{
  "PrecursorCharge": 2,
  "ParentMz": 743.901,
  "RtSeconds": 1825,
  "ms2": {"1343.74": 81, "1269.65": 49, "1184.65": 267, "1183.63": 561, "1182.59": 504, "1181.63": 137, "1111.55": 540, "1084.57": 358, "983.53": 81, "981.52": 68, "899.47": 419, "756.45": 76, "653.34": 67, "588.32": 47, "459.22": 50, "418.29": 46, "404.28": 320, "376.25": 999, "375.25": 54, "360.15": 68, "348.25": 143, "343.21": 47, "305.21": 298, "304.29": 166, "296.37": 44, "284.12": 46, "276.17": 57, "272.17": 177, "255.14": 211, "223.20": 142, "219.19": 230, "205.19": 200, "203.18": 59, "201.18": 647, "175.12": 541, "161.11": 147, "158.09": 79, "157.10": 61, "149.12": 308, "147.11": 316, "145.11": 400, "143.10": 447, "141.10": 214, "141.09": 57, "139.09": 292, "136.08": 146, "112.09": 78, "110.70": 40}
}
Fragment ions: 175.12 [y1 +R] | 272.17 [y2 +P] | 343.21 [y3 +A] | 653.34 [y5 +FY] | 899.47 [y7 +FV] | 1111.55 [y9 +PD] | 376.25 [b1 +[iTRAQ8plex]-A] | 588.32 [b3 +PD] | 981.52 [b6 +FVF] | 158.09 [y1-NH3] | 255.14 [y2-NH3] | 348.25 [a1] | 360.15 [internal PDF] | 459.22 [internal PDFV] | 112.09 [imm(R-NH3)] | 136.08 [imm(Y)] | 305.21 [tag ion]
Best hit: [iTRAQ8plex]-APDFVFYAPR [firm]
Modified residues: an iTRAQ 8-plex tag on the N-terminus
Calculated monoisotopic mass: 1485.7923 Da
Explained intensity: 38%
Observed mass: 1485.787 Da
Stretches of unproven order: P2-D3, F4-V5

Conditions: Sample species: Acanthochromis polyacanthus. Sample details: material: whole brain; time: juvenile, 5 weeks old; extract: protein, tryptic peptides, SCX fractionated; mixed channels: control and elevated CO2 (short-term, long-term, inter-generational) for sensitive and tolerant parental phenotypes. For digestion, trypsin was used. MS/MS acquired on Q Exactive HF.